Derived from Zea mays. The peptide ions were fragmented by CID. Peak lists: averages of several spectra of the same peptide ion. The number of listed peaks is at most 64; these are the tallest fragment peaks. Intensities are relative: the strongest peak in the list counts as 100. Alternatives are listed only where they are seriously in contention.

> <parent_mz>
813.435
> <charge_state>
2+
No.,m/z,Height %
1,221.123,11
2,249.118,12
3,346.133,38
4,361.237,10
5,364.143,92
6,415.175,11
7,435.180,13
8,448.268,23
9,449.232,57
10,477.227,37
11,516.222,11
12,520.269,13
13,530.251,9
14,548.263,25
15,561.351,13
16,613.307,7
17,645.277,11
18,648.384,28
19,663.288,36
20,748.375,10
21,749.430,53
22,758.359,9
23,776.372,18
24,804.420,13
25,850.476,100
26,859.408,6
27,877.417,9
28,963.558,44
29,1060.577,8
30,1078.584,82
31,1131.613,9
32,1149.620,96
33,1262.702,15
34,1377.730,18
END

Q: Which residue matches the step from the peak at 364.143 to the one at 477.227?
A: Peak-to-peak difference 113.084; matches leucine or isoleucine (L/I), residue mass 113.084.

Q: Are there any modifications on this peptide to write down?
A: No.

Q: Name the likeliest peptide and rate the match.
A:
#1 FTDIADLTTSLSTLK, probability 99%

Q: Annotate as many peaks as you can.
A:
850.476  y8
1149.620  y11
364.143  b3
1078.584  y10
449.232  a4
749.430  y7
963.558  y9
346.133  b3-H2O
477.227  b4
663.288  b6
648.384  y6
548.263  b5
448.268  y4
1377.730  y13
776.372  b7
1262.702  y12
561.351  y5
520.269  a5
804.420  precursor-H2O++
249.118  b2
415.175  internal DIAD
221.123  a2
645.277  b6-H2O
748.375  a7
361.237  y3
530.251  b5-H2O
758.359  b7-H2O
877.417  b8
1131.613  y11-H2O
1060.577  y10-H2O
859.408  b8-H2O